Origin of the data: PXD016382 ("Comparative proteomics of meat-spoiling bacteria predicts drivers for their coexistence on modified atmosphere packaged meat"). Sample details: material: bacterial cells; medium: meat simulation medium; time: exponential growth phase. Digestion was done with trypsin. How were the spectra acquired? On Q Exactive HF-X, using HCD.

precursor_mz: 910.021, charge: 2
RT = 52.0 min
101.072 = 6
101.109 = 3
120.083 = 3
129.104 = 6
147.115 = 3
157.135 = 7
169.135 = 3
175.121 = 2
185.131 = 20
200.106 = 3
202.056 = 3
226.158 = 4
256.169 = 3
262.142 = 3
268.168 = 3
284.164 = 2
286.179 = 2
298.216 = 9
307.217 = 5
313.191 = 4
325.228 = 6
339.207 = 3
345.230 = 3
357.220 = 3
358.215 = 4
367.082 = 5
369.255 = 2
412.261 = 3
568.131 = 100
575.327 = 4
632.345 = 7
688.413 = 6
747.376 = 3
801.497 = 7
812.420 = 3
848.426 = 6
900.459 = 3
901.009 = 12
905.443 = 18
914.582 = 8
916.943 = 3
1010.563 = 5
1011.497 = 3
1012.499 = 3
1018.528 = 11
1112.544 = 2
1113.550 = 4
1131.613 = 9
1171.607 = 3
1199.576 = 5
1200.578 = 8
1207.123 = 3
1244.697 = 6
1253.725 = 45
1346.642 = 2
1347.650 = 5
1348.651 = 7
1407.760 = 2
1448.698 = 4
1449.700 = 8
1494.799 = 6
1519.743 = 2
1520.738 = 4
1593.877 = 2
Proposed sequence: KPVSYLLLGTDTGELGR (prob. 90%)
Modifications: none | Monoisotopic mass: 1817.9887 Da | Cleavages seen: 12 of 16 | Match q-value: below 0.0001 | Precursor neutral mass: 1818.027 Da | Residues the ladder does not order: K1-P2, T12-E14, L15-G16
Ion assignments: y9 (905.443), parent-H2O^2+ (901.009), y10 (1018.528), y11 (1131.613), b8 (914.582), y6 (632.345), b7 (801.497), y8 (848.426), y14 (1494.799), y12 (1244.697), b6 (688.413), b3 (325.228), b3-H2O (307.217), b5 (575.327), b2 (226.158), y3 (345.230), b4 (412.261), y7 (747.376), a1 (101.109), y1 (175.121), y13 (1407.760), y15 (1593.877), internal PVS (284.164)